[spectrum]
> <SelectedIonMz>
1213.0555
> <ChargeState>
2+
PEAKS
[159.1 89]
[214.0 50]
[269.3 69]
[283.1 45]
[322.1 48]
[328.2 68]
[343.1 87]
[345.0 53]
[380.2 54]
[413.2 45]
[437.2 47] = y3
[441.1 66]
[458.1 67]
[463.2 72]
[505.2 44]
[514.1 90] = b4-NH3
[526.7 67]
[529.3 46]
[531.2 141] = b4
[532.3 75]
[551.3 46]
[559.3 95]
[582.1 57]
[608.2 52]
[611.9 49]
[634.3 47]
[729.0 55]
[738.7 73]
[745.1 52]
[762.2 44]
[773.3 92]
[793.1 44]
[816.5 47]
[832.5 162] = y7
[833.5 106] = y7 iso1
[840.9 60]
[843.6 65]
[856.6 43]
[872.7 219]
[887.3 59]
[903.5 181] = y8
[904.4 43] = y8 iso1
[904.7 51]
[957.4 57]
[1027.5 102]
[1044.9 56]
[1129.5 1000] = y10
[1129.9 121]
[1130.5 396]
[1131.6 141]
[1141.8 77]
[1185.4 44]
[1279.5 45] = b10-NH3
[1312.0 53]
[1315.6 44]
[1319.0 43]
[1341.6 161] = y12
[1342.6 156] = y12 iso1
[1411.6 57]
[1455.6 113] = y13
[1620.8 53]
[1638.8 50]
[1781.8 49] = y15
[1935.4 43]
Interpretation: WDNDLYYNPDPEAPGQIYVR
Estimated probability: 90%
PTMs: none
Formula: C111H153N27O35
Calculated mass: 2424.1022 Da
Precursor mass error: -2.4 ppm
Matched intensity: 39%
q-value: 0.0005
Protein's organism: Trichodesmium erythraeum
Neutral mass: 2424.096 Da

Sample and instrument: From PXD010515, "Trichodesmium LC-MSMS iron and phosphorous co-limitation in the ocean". Origin (species): Trichodesmium erythraeum IMS101. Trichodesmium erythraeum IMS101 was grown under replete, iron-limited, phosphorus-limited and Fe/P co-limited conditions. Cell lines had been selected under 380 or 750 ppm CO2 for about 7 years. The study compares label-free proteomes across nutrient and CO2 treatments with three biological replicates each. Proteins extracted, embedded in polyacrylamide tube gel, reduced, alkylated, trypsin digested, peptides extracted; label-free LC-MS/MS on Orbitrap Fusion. Sample conditions: strain: IMS101. Protease: trypsin. For these measurements the instrument was Orbitrap Fusion. MS2 resolution: low (0.5 m/z tolerance).